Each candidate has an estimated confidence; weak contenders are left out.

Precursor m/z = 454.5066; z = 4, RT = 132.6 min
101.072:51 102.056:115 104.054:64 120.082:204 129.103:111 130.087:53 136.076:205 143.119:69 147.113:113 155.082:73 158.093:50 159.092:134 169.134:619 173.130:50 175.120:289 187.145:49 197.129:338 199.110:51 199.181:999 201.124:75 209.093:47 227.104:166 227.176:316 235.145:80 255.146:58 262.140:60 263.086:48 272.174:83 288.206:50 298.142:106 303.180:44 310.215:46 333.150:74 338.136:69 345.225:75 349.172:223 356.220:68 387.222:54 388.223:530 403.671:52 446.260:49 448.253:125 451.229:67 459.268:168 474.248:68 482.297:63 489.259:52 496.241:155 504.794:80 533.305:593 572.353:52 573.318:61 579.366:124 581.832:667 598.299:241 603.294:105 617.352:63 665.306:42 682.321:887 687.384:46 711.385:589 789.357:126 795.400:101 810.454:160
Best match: LLEPEAPGLC[+57.0215]RPPLPR (very strong, 99%)
Modified residues: carbamidomethylation on C10
Elemental formula: C81H135N23O22S
Explained intensity: 41%
Backbone bonds with an ion: 10 of 15
Protein: Afadin (AFDN, P55196)
Precursor neutral mass: 1813.997 Da
Order not fixed by the main ion series: P4-E5, C10-R11, P12-L14
Assigned peaks: y1 +R (175.120) | y2 +P (272.174) | y5 +PPL (579.366) | y7²⁺ +C[+57.0215]R (448.253) | y8²⁺ +L (504.794) | y9²⁺ +G (533.305) | y10²⁺ +P (581.832) | y10³⁺ (388.223) | y11²⁺ +A (617.352) | b2 +LL (227.176) | b3 +E (356.220) | y1-NH3 (158.093) | y2-NH3 (255.146) | y10-NH3²⁺ (573.318) | a2 (199.181) | internal PEA (298.142) | imm. E (102.056)

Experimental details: Sample from Homo sapiens. The sample: material: colorectal tissue, microdissected cells (FFPE); clinical group: cancer. Peptides were produced with trypsin as the protease. Frag. method: HCD.